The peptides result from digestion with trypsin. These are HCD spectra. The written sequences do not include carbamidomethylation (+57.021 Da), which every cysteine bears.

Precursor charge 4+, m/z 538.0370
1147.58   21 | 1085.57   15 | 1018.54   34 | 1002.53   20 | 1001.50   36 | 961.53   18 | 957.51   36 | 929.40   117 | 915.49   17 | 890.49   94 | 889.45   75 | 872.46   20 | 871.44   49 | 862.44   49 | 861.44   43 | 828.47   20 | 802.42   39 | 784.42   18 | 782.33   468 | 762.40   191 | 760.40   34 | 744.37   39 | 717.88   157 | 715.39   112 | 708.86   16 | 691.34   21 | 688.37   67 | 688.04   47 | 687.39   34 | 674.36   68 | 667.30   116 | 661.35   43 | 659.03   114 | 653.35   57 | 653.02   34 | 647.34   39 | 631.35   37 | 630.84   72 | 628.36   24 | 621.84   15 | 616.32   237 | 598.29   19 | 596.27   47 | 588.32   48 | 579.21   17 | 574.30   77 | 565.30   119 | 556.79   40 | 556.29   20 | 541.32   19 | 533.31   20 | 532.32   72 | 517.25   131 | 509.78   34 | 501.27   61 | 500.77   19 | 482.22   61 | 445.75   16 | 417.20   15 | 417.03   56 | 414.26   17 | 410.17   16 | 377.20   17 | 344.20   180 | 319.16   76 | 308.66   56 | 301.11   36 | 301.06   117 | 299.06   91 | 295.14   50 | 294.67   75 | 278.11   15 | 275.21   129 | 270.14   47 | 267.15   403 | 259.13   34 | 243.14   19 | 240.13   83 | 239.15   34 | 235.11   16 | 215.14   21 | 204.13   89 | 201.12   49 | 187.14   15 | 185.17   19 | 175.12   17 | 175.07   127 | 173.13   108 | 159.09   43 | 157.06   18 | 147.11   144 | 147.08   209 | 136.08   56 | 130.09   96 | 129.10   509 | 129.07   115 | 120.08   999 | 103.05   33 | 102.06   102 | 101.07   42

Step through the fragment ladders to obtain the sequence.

The precursor, m/z 538.0370 with charge state 4+, has neutral mass 2148.119 Da.

y fragments, read from the C-terminus, starting with one water and one proton (19.018):
y1 147.11: +128.09 = K
y2 275.21: +128.10 = K
y? 532.32: +257.11 = a gap that fits A + W, or E + Q (order open)
y? 661.35: +129.03 = E
y? 762.40: +101.05 = T
y? 890.49: +128.09 = K
y? 1018.54: +128.05 = Q
y? 1147.58: +129.04 = E
Intact peptide (MH+) less the final y ion: 1001.55 = a gap, not read here

b ladder, starting at 1.007 for a proton, read from the N-terminus:
b2 175.07: +174.06 = tentatively S + S
b4 517.25: +342.18 = a gap that fits R + W (order open)
b5 616.32: +99.07 = V
b6 715.39: +99.07 = V
b7 802.42: +87.03 = S
b8 889.45: +87.03 = S
b9 1002.53: +113.08 = L/I

From these steps alone: <174.06><342.18>VVSSLEQKTE<257.11>KK. L = Leu or Ile.

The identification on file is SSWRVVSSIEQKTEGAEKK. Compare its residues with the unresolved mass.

Gap 174.06 -> SS (174.064)
Gap 342.18 -> WR (342.180)
Gap 257.11 -> GAE (257.101)
The whole peptide comes to 2148.117 Da, against 2148.119 measured.

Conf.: high
Peak annotations:
147.11 y1+
275.21 y2+
532.32 y5+
661.35 y6+
762.40 y7+
890.49 y8+
445.75 y8++
1018.54 y9+
509.78 y9++
1147.58 y10+
574.30 y10++
630.84 y11++
674.36 y12++
717.88 y13++
659.03 y17+++
688.04 y18+++
175.07 b2+
517.25 b4+
259.13 b4++
616.32 b5+
308.66 b5++
715.39 b6+
802.42 b7+
889.45 b8+
1002.53 b9+
129.10 y1-H2O+
130.09 y1-NH3+
500.77 y9-H2O++
501.27 y9-NH3++
565.30 y10-H2O++
621.84 y11-H2O++
708.86 y13-H2O++
157.06 b2-H2O+
784.42 b7-H2O+
871.44 b8-H2O+
147.08 a2+
588.32 a5+
687.39 a6+
417.20 internal SSIE
541.32 internal WRVV
101.07 imm Q
102.06 imm E
159.09 imm W
688.37 y18+++ M+1